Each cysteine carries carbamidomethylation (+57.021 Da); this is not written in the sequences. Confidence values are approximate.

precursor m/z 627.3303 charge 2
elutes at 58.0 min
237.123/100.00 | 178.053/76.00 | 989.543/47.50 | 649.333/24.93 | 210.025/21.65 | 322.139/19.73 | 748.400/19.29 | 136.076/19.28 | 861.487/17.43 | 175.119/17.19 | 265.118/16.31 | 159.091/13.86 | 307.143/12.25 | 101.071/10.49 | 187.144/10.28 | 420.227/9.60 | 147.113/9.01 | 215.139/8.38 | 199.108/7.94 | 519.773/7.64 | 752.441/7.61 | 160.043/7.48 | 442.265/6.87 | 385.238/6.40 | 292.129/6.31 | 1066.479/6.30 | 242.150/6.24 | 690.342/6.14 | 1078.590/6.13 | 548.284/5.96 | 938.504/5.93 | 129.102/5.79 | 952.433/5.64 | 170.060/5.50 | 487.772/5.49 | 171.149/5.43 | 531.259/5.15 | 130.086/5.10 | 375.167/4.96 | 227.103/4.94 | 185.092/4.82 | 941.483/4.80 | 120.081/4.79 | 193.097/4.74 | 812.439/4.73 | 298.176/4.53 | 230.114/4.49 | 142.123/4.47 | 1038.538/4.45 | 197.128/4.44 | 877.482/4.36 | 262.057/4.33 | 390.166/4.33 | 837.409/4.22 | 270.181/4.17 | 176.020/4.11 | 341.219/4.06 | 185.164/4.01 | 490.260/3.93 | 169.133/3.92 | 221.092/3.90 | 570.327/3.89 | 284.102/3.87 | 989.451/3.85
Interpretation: TYGALVTQLCK
Confidence: confident
PTMs: only the fixed ones
Chemical formula: C55H92N14O17S
Calculated mass: 1252.6486 Da
Explained intensity: 53%
Cleavage: one end was not made by the enzyme
Peak assignments: 147.113 is y1 | 307.143 is y2 | 420.227 is y3 | 548.284 is y4 | 649.333 is y5 | 748.400 is y6 | 861.487 is y7 | 989.543 is y9 | 265.118 is b2 | 322.139 is b3 | 129.102 is y1-18 | 130.086 is y1-17 | 531.259 is y4-17 | 375.167 is b4-18 | 237.123 is a2 | 193.097 is int. YG-28 | 221.092 is int. YG | 230.114 is int. TQ | 242.150 is int. QL | 292.129 is int. YGA | 341.219 is int. GALV | 442.265 is int. LVTQ | 101.071 is immonium Q | 136.076 is immonium Y

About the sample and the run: The biological source of the sample is Sus scrofa domesticus. Peptides were generated by digestion with trypsin. Instrument: Q Exactive Plus (fragmentation by HCD).